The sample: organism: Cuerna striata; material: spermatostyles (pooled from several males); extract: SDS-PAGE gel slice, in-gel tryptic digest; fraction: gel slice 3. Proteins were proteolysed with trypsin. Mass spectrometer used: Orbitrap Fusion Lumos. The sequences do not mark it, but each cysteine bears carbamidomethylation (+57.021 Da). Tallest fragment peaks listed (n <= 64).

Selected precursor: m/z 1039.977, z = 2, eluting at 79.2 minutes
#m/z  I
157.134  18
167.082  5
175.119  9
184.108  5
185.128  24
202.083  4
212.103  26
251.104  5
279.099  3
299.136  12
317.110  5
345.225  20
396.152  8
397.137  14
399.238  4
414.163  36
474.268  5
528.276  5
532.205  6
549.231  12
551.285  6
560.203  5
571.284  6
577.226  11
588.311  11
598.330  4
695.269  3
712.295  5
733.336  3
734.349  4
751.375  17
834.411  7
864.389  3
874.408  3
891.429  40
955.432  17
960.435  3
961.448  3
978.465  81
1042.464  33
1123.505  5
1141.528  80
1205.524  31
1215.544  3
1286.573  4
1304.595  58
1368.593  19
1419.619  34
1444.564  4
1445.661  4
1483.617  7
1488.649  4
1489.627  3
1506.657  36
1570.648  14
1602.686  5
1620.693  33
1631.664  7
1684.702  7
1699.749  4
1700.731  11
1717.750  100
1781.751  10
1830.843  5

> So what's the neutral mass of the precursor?
The value is 2077.939 Da, the product of (m/z − 1.00728) and 2.

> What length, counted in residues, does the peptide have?
18 amino acid residues.

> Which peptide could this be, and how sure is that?
ALLPNSDYYSGM[Oxidation]YNQ[Deamidated]GLR
Match confidence: confident

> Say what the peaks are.
y15-CH4SO = 1717.750 | y9-CH4SO = 978.465 | y10-CH4SO = 1141.528 | y11-CH4SO = 1304.595 | y8-CH4SO = 891.429 | y13-CH4SO = 1506.657 | internal-PNSD = 414.163 | y12-CH4SO = 1419.619 | y9 = 1042.464 | y14-CH4SO = 1620.693 | y10 = 1205.524 | b2 = 185.128 | y3 = 345.225 | y11 = 1368.593 | a2 = 157.134 | y8 = 955.432 | y6 = 751.375 | y13 = 1570.648 | internal-PNS = 299.136 | y5 = 588.311 | internal-PNSDY = 577.226 | y15 = 1781.751 | y1 = 175.119 | y14 = 1684.702 | y7-CH4SO = 834.411 | y12 = 1483.617 | y5-NH3 = 571.284 | y16-CH4SO = 1830.843 | y4 = 474.268 | internal-NSD = 317.110 | y6-NH3 = 734.349

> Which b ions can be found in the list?
b2.

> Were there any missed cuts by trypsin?
There are none.